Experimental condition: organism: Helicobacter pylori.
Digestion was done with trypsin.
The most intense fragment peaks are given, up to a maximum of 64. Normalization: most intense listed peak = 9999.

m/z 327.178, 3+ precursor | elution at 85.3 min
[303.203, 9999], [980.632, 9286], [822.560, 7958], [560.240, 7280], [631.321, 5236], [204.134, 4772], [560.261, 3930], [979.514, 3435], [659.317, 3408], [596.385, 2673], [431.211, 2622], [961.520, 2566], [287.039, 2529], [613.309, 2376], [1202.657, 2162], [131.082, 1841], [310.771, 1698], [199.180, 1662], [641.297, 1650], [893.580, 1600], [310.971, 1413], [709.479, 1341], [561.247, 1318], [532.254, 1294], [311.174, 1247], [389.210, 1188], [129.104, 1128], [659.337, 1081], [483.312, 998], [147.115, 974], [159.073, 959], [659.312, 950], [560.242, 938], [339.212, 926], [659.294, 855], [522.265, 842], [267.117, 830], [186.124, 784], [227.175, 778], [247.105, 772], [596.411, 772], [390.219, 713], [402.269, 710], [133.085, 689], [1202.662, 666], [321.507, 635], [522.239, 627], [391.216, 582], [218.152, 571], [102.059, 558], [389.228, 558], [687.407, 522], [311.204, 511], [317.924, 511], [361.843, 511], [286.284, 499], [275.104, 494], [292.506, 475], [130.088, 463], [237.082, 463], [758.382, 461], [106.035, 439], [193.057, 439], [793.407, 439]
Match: EYREVVGK (very strong, 99%)
PTMs: none; Matched intensity: 24%; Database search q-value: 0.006; Order taken from the database: E1-Y2, R3-E4
Identified fragments: {"130.088": "y1-NH3", "147.115": "y1", "186.124": "y2-H2O", "204.134": "y2", "275.104": "b2-H2O", "303.203": "y3", "321.507": "parent-NH3^3", "402.269": "y4", "431.211": "b3-H2O", "560.242": "b4-H2O", "659.317": "b5-H2O", "687.407": "y6", "758.382": "b6-H2O"}